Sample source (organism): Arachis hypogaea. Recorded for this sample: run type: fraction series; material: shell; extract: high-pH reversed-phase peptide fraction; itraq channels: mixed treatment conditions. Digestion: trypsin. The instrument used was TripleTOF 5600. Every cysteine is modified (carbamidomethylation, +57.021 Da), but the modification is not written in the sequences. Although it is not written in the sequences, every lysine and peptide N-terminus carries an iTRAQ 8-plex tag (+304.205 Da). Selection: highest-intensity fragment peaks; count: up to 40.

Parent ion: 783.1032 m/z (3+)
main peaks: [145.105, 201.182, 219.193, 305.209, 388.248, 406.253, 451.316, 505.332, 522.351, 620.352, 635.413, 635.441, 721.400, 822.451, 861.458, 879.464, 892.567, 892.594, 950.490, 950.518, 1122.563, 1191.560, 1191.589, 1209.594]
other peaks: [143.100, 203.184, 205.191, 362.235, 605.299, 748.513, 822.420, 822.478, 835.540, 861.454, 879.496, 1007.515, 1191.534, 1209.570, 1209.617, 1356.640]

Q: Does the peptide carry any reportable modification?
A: No, there is none to report.

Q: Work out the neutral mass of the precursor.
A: By the relation M = (m/z − 1.00728) × 3, M is 2346.288 Da.

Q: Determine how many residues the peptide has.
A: It contains 18 residues.

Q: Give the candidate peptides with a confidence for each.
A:
- TVDTTGAGDSFVGSLLAK (very high)

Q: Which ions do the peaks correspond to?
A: whole tag at 305.21, b(1) at 406.25, y(1) at 451.32, b(2) at 505.33, y(2) at 522.35, b(3) at 620.35, y(3) at 635.44, b(4) at 721.40, y(4) at 748.51, b(5) at 822.45, y(5) at 835.54, b(6)-H2O at 861.46, b(6) at 879.46, y(6) at 892.57, b(7) at 950.52, b(8) at 1007.52, b(9) at 1122.56, b(10)-H2O at 1191.59, b(10) at 1209.59, b(11) at 1356.64

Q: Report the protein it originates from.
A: fructokinase (Ahy_B08g094306, A0A444Y8R8), residues 262 to 279; it is shared, with other genes numbering 1.